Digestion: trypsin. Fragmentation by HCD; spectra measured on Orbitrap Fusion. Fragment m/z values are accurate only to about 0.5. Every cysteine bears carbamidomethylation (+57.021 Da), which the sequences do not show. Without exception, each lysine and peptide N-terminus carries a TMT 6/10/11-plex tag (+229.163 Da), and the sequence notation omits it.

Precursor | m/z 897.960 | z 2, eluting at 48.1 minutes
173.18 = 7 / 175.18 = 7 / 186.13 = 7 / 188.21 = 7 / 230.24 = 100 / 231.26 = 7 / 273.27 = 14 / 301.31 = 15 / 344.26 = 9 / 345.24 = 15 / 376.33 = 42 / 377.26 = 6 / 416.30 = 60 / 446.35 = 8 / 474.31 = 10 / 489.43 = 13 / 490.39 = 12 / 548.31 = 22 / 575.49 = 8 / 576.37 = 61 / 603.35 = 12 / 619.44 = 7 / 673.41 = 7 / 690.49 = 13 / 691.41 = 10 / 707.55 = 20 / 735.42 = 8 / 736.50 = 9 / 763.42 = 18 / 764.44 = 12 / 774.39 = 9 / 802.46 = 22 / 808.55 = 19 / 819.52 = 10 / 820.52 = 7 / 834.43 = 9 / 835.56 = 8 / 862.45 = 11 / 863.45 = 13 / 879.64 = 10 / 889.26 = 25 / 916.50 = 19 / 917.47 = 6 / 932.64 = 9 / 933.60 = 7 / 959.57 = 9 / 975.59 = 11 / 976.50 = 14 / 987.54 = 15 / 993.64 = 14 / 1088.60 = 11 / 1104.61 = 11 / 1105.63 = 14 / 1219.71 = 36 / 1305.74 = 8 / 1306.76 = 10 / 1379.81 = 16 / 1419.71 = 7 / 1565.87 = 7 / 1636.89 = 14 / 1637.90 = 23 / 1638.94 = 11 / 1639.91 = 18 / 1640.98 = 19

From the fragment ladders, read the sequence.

From precursor m/z 897.960 and charge 2+, the neutral mass comes to 1793.905 Da.

y ladder as read from the C-terminus, with water plus a proton (19.018) as the base:
y1 376.33: +357.31 = K(+229.16)
y2 489.43: +113.10 = L/I
y4 707.55: +218.12 = maybe A + F, or A + M(+15.99), or M + S; order not shown
y5 808.55: +101.00 = T
y6 879.64: +71.09 = A
y7 993.64: +114.00 = N
y9 1219.71: +226.07 = maybe E + P, or L/I + L/I; order not shown
y10 1379.81: +160.10 = C(+57.02)
From the last y ion to the intact peptide (MH+): 415.10 = maybe W, or A + D, or E + G, or S + V, after taking off the terminal +229.16; order not shown

Stepping through the b ions from the N-terminus, beginning from a proton (1.007):
b1 301.31: +300.30 = A with the terminal +229.16
b2 416.30: +114.99 = D
b3 576.37: +160.07 = C(+57.02)
b4 673.41: +97.04 = P
b5 802.46: +129.05 = E
b6 916.50: +114.04 = N
b7 987.54: +71.04 = A
b8 1088.60: +101.06 = T
b10 1306.76: +218.16 = maybe A + F, or A + M(+15.99), or M + S; order not shown
b11 1419.71: +112.95 = L/I
Last b ion to whole peptide (MH+, less water): 357.19 = K(+229.16)

Reading, N- to C-terminus: ADCPENAT(218.16 Da)LK (unresolved stretches are given as masses). I and L are not distinguished.

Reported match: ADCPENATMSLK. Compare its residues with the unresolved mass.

- MS: calculated 218.073, observed 218.16
Calculated mass 1793.906 Da; observed 1793.905 Da.

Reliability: near certain
Fragment annotation:
- y1, 376.33
- y2, 489.43
- y4, 707.55
- y5, 808.55
- y6, 879.64
- y7, 993.64
- y9, 1219.71
- y10, 1379.81
- b1, 301.31
- b2, 416.30
- b3, 576.37
- b4, 673.41
- b5, 802.46
- b6, 916.50
- b7, 987.54
- b8, 1088.60
- b10, 1306.76
- b11, 1419.71
- y7-H2O, 975.59
- y8-H2O, 1104.61
- y8-NH3, 1105.63
- a1, 273.27
- a3, 548.31
- a5, 774.39
- a7, 959.57
- y4-NH3 or y10^2+, 690.49
- p-H2O^2+, 889.26
- y1 isotope, 377.26
- b6 isotope, 917.47